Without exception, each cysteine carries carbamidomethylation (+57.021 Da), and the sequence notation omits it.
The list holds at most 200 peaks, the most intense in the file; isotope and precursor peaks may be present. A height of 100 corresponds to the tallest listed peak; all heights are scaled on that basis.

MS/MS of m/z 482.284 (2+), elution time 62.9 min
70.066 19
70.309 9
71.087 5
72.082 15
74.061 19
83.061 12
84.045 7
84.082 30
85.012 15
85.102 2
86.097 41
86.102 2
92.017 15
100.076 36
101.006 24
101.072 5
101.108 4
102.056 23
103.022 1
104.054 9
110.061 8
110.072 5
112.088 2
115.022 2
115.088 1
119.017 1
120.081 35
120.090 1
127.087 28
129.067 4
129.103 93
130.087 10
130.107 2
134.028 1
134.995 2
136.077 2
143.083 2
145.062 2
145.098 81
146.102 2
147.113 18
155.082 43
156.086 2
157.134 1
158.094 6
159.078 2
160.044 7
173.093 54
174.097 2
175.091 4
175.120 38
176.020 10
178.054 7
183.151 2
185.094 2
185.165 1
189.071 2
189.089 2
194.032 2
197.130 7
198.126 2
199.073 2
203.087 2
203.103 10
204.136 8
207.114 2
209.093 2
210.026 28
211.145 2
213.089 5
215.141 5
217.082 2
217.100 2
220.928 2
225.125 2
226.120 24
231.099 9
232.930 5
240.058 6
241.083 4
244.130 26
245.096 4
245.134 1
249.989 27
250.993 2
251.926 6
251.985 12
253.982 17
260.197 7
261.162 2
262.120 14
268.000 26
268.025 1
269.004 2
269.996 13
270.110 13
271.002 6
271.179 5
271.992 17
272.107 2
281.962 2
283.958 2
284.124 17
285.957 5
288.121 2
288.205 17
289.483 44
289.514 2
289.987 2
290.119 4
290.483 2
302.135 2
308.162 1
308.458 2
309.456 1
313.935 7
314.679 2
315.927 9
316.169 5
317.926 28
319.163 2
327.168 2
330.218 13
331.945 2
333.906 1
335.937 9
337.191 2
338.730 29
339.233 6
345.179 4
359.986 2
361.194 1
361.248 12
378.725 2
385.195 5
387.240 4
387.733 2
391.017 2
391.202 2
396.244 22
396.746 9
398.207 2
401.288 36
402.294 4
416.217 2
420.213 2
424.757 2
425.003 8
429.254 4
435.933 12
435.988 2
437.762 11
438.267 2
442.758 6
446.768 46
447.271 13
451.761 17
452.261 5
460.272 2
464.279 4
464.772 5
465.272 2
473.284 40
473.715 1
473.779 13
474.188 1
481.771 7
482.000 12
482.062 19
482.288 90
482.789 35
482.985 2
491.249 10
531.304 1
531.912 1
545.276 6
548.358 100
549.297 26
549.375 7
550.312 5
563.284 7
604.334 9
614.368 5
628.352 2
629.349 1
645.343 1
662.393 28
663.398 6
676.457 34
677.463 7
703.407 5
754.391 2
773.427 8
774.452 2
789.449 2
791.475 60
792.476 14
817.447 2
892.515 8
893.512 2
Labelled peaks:
74.061: imm. T
84.082: imm. K-17
86.097: imm. L/I
101.108: imm. K
112.088: imm. R-17
120.081: imm. F
145.098: a2
146.102: a2 13C
155.082: b2-18
156.086: b2-18 13C
158.094: y1-17
173.093: b2
174.097: b2 13C
175.120: y1
189.089: TD-28 internal
199.073: TD-18 internal
217.082: TD internal
244.130: DK internal
245.134: DK internal 13C
261.162: FI internal
270.110: b3-18
271.179: y2-17
288.121: b3
288.205: y2
327.168: TDK-18 internal
330.218: y5-17^2
338.730: y5^2
339.233: y5^2 13C
345.179: TDK internal
387.240: y6-18^2
387.733: y6-17^2
391.202: DKF internal
396.244: y6^2
396.746: y6^2 13C
398.207: b4-18
401.288: y3
402.294: y3 13C
416.217: b4
437.762: y7-18^2
438.267: y7-18^2 13C
446.768: y7^2
447.271: y7^2 13C
473.284: precursor-18^2
482.288: precursor^2
482.789: precursor^2 13C
545.276: b5-18
548.358: y4
563.284: b5
676.457: y5
677.463: y5 13C
774.452: y6-17
789.449: b7
791.475: y6
792.476: y6 13C
First choice: ATDKFILR
Reliability: confident, 99%
Elemental formula: C44H74N12O12; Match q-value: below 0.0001; Neutral mass: 962.553 Da; Order not fixed by the main ion series: none

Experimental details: Digestion: trypsin. Acquisition instrument: Q Exactive.